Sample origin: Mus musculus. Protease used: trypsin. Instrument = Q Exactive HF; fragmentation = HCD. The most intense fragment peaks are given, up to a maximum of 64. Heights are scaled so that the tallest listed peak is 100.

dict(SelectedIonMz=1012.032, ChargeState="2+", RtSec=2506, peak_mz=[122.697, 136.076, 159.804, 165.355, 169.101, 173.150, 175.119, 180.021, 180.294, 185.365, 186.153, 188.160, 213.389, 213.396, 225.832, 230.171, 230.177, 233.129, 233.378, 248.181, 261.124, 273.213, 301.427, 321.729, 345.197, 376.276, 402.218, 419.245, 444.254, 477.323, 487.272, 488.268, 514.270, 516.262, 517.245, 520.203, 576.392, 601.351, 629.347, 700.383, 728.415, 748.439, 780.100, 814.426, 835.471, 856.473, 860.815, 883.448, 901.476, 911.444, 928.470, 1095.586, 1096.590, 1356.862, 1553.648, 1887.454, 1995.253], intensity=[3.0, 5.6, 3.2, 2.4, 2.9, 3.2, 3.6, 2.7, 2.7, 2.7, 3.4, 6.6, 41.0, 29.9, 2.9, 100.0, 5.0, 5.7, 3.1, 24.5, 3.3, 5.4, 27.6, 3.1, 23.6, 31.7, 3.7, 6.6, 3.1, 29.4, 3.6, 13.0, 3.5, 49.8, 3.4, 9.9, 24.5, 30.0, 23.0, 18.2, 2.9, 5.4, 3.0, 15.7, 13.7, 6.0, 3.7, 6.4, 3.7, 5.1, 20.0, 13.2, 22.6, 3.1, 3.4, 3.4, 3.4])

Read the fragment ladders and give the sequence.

For the precursor at m/z 1012.032 in charge state 2+, the neutral mass is 2022.049 Da.

In the y series, reading runs from the C-terminus and begins at water plus a proton (19.018):
y1 376.276: +357.258 = K(+229.16)
y2 477.323: +101.047 = T
y3 576.392: +99.069 = V
y5 748.439: +172.047 = a gap that could be D + G
y6 835.471: +87.032 = S
y8 1095.586: +260.115 = a gap that could be L/I + M(+15.99), or P + Y
What remains between the final y ion and the whole peptide (MH+)? 927.47 = a gap (residues unknown)

Start at 1.007 (a proton) and follow the b series from the N-terminus:
b1 345.197: +344.190 = D with the terminal +229.16
b2 402.218: +57.021 = G
b3 516.262: +114.044 = N
b4 629.347: +113.085 = L/I
b5 700.383: +71.036 = A
b6 814.426: +114.043 = N
b7 928.470: +114.044 = N

Putting the steps together: (+229.16)-DGNLANN<260.115>S<172.047>VTK(+229.16). This is not a full sequence. I and L are not distinguished.

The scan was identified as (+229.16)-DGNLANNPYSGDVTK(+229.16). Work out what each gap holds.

The gap of 260.115 is PY, calculated 260.116.
The gap of 172.047 is GD, calculated 172.048.
Total: 2022.042 Da calculated, 2022.049 Da from the precursor.

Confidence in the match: very strong
Matched peaks:
y1: 376.276
y2: 477.323
y3: 576.392
y5: 748.439
y6: 835.471
y8: 1095.586
b1: 345.197
b2: 402.218
b3: 516.262
b4: 629.347
b5: 700.383
b6: 814.426
b7: 928.470
b7-NH3: 911.444
a3: 488.268
a4: 601.351
int(PY-CO): 233.129
int(PY): 261.124
int(PYSGD): 520.203
imm(Y): 136.076
whole tag: 230.171